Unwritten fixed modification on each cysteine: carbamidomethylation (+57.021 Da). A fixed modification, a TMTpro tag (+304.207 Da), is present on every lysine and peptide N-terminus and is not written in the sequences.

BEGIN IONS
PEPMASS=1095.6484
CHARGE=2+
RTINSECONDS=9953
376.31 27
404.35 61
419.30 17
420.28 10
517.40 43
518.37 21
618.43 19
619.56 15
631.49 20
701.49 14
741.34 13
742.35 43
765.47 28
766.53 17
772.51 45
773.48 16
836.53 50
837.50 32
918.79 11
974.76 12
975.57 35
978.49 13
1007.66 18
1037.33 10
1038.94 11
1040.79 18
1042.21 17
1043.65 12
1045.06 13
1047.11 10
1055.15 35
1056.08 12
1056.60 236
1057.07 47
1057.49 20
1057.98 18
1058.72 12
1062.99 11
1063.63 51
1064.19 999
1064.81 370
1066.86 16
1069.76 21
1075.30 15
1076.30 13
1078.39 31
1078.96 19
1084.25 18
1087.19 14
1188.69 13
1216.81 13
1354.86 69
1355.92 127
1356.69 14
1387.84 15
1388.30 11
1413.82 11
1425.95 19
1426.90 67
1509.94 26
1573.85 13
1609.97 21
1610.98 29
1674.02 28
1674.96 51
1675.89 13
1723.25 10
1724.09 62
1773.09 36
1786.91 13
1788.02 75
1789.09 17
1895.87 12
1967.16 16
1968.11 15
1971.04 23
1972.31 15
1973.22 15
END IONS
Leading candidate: VLTM[+15.9949]APGLITLEIVPFR
Probability: 0.90
Formula: C96[13C]7H173N21[15N]2O26S
Error: +0.2 ppm
Cleavages seen: 8 of 16
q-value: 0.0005
Observed mass: 2189.282 Da
Residues whose order the peaks leave open: T3-M4, P6-I9, T10-E12, P15-R17
Fragment assignments: 1354.86 -> y12, 404.35 -> b1, 836.53 -> b5, 517.40 -> b2, 742.35 -> y6-H2O, 1674.02 -> y15, 765.47 -> b4, 376.31 -> a1, 518.37 -> y4, 1069.76 -> y9-H2O, 631.49 -> y5, 419.30 -> y3, 766.53 -> b4 isotope, 1216.81 -> b9

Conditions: The sample was prepared from Homo sapiens. The protease used was trypsin. Which fragmentation method? CID. The fragment scans are low resolution (about ±0.5 m/z).